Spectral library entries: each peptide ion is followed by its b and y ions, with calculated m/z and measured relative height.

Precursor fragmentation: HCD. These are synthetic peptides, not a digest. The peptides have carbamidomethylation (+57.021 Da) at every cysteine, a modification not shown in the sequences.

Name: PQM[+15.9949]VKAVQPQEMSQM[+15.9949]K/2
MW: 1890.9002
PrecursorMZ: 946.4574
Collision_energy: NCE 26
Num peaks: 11
226.119 19 b2
373.154 19 b3
472.222 38 b4
509.239 12 y4
600.317 18 b5
770.423 55 b7
898.482 100 b8
994.433 93 y8
1122.492 21 y9
1221.560 14 y10
1292.597 18 y11

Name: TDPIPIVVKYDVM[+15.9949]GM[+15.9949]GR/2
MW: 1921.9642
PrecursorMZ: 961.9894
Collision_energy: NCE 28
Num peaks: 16
175.119 2 y1
314.135 25 b3
427.219 17 b4
637.356 3 b6
682.301 4 y6
736.424 3 b7
748.884 100 y13^2
797.328 4 y7
805.426 2 y14^2
835.492 3 b8
853.952 84 y15^2
960.391 13 y8
1088.486 11 y9
1187.555 10 y10
1286.623 7 y11
1496.760 23 y13

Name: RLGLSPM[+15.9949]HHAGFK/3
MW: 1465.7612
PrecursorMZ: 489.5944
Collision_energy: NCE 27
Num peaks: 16
147.113 94 y1
294.181 15 y2
348.682 17 y6^2
351.203 14 y3
422.240 27 y4
440.298 32 b4
470.727 80 y8^2
523.272 39 b9^2
527.330 100 b5
558.790 16 b10^2
559.299 55 y5
587.301 54 b11^2
660.835 72 b12^2
696.358 41 y6
771.418 19 b7
843.393 15 y7

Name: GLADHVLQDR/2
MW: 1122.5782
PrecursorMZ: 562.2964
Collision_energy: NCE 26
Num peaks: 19
171.113 36 b2
175.119 50 y1
242.150 12 b3
290.146 16 y2
384.212 68 y6^2
418.204 19 y3
441.725 44 y7^2
477.244 100 y8^2
494.236 36 b5
531.289 63 y4
533.786 14 y9^2
593.304 44 b6
630.357 55 y5
706.388 19 b7
767.416 27 y6
834.447 8 b8
882.443 30 y7
949.474 25 b9
953.480 25 y8

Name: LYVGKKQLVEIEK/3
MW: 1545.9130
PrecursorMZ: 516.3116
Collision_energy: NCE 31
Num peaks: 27
147.113 8 y1
276.155 6 y2
277.155 23 b2
309.179 1 y5^2
376.223 1 b3
389.239 5 y3
409.250 1 b7^2
465.792 1 b8^2
493.798 3 y8^2
515.326 1 b9^2
518.282 6 y4
557.845 5 y9^2
561.340 1 b5
579.848 1 b10^2
586.356 32 y10^2
617.350 5 y5
635.890 100 y11^2
636.390 63 b11^2
689.434 1 b6
700.911 1 b12^2
717.422 40 y12^2
730.435 4 y6
817.493 1 b7
858.493 5 y7
986.588 5 y8
1158.688 1 b10
1171.704 1 y10

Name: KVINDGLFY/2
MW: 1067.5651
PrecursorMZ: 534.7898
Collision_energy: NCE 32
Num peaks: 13
182.081 100 y1
228.171 2 b2
285.666 2 b5^2
314.177 3 b6^2
329.150 50 y2
341.255 9 b3
442.234 1 y3
455.298 3 b4
499.255 2 y4
570.325 7 b5
627.346 24 b6
740.430 65 b7
887.499 20 b8

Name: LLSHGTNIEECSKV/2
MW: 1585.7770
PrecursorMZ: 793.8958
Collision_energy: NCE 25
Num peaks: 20
227.175 5 b2
246.181 5 y2
333.213 6 y3
451.266 18 b4
493.244 7 y4
508.288 6 b5
622.286 19 y5
637.296 46 y11^2
680.812 100 y12^2
723.378 6 b7
735.356 35 b13^2
737.354 16 y13^2
751.329 16 y6
836.462 19 b8
965.505 18 b9
1094.548 19 b10
1136.525 38 y10
1254.578 8 b11
1341.610 21 b12
1360.616 5 y12

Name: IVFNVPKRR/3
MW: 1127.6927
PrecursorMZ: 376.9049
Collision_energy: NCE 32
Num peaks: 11
175.119 19 y1
213.160 5 b2
278.688 12 y4^2
328.222 5 y5^2
331.220 1 y2
385.243 9 y6^2
458.777 100 y7^2
508.312 63 y8^2
556.368 18 y4
655.436 2 y5
769.479 3 y6

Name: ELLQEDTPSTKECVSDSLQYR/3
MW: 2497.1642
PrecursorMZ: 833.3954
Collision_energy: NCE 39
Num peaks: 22
175.119 29 y1
243.134 64 b2
338.182 9 y2
356.218 4 b3
466.241 13 y3
579.325 10 y4
666.357 100 y5
692.830 7 y11^2
743.354 5 y12^2
781.384 19 y6
786.870 2 y13^2
835.396 11 y14^2
868.416 64 y7
885.920 3 y15^2
967.484 27 y8
1127.515 47 y9
1128.526 24 y19^2
1256.558 53 y10
1384.653 16 y11
1485.700 8 y12
1572.732 8 y13
1669.785 10 y14

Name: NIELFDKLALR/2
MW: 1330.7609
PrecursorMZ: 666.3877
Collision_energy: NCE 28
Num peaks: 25
175.119 19 y1
228.134 100 b2
288.203 9 y2
300.713 1 y5^2
357.177 89 b3
358.227 1 y6^2
359.240 22 y3
431.761 6 y7^2
470.261 27 b4
472.324 20 y4
488.303 27 y8^2
552.824 100 y9^2
600.419 44 y5
609.366 33 y10^2
617.329 5 b5
715.446 37 y6
732.356 7 b6
860.451 1 b7
862.515 66 y7
973.535 4 b8
975.599 49 y8
1044.572 3 b9
1104.641 80 y9
1157.656 3 b10
1217.725 1 y10

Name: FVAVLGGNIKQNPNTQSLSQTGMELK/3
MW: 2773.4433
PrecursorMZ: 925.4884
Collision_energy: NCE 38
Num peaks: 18
147.113 9 y1
247.144 100 b2
260.197 14 y2
318.181 82 b3
417.250 10 b4
520.280 4 y4
577.301 15 y5
678.349 17 y6
806.408 4 y7
893.440 20 y8
1006.524 6 y9
1093.556 14 y10
1094.555 7 y20^2
1221.614 3 y11
1241.700 3 b12
1322.662 3 y12
1436.705 2 y13
1533.758 8 y14

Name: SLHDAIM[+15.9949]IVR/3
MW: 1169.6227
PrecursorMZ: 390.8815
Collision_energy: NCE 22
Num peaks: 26
175.119 9 y1
194.139 3 y3^2
201.123 3 b2
227.108 1 b4^2
262.627 3 b5^2
267.657 21 y4^2
274.187 31 y2
319.169 5 b6^2
324.199 4 y5^2
338.182 4 b3
359.718 1 y6^2
387.271 100 y3
392.687 15 b7^2
417.231 1 y7^2
449.229 1 b8^2
453.209 7 b4
485.761 9 y8^2
524.246 59 b5
534.307 68 y4
542.303 1 y9^2
637.330 38 b6
647.391 1 y5
718.428 1 y6
784.366 7 b7
833.455 1 y7
897.450 1 b8

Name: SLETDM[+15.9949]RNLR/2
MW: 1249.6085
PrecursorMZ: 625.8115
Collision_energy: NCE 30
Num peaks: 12
175.119 40 y1
201.123 36 b2
288.203 7 y2
330.166 8 b3
353.195 100 y5^2
402.246 9 y3
461.232 20 y7^2
546.241 7 b5
582.296 14 y9^2
849.377 3 b7
963.420 3 b8
1076.504 8 b9

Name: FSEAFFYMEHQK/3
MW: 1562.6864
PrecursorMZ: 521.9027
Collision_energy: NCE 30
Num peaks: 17
147.113 27 y1
235.108 41 b2
275.171 8 y2
412.230 30 y3
418.192 8 y6^2
435.187 18 b4
491.726 23 y7^2
541.273 28 y4
565.260 28 y8^2
600.779 27 y9^2
665.300 26 y10^2
672.313 67 y5
708.816 37 y11^2
835.377 100 y6
982.445 82 y7
1129.514 25 y8
1200.551 7 y9